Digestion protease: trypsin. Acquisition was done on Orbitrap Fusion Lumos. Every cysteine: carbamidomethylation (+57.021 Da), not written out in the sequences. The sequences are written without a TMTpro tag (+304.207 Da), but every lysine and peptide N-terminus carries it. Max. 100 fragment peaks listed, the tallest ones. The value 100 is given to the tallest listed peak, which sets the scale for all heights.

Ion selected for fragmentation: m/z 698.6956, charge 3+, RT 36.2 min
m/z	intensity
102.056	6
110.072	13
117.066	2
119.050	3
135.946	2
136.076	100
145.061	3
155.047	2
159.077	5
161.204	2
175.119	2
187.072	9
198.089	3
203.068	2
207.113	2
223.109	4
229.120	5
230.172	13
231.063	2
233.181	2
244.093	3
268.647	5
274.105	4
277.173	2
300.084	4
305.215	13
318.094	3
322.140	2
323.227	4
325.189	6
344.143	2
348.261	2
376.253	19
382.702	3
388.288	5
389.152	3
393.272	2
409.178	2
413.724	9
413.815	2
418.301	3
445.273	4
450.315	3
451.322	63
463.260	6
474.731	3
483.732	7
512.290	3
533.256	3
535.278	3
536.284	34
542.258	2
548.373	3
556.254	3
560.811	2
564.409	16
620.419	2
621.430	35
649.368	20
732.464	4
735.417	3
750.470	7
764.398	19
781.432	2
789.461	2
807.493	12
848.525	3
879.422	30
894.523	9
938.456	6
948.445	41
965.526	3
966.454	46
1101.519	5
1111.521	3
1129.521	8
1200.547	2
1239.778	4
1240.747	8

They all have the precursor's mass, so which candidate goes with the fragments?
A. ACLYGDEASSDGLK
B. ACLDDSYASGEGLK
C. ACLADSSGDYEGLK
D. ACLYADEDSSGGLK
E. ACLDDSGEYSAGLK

Result: B, ACLDDSYASGEGLK. Matching b and y ions: 6 for A, 14 for B, 7 for C, 6 for D and 9 for E.

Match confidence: 0.99
Annotated peaks: {"451.322": "y(1)", "564.409": "y(2)", "621.430": "y(3)", "750.470": "y(4)", "807.493": "y(5)", "894.523": "y(6)", "376.253": "b(1)", "536.284": "b(2)", "649.368": "b(3)", "764.398": "b(4)", "879.422": "b(5)", "966.454": "b(6)", "1129.521": "b(7)", "1200.547": "b(8)", "732.464": "y(4)-H2O", "948.445": "b(6)-H2O", "348.261": "a(1)", "938.456": "a(6)", "1101.519": "a(7)", "117.066": "SG-CO internal", "145.061": "SG internal", "159.077": "AS internal", "187.072": "GE internal", "203.068": "DS internal", "229.120": "LD internal", "231.063": "DD internal", "244.093": "GEG internal", "274.105": "SGE internal", "300.084": "DDS-H2O internal", "318.094": "DDS internal", "322.140": "SYA internal", "389.152": "CLD internal", "102.056": "E immonium", "136.076": "Y immonium", "305.215": "intact tag"}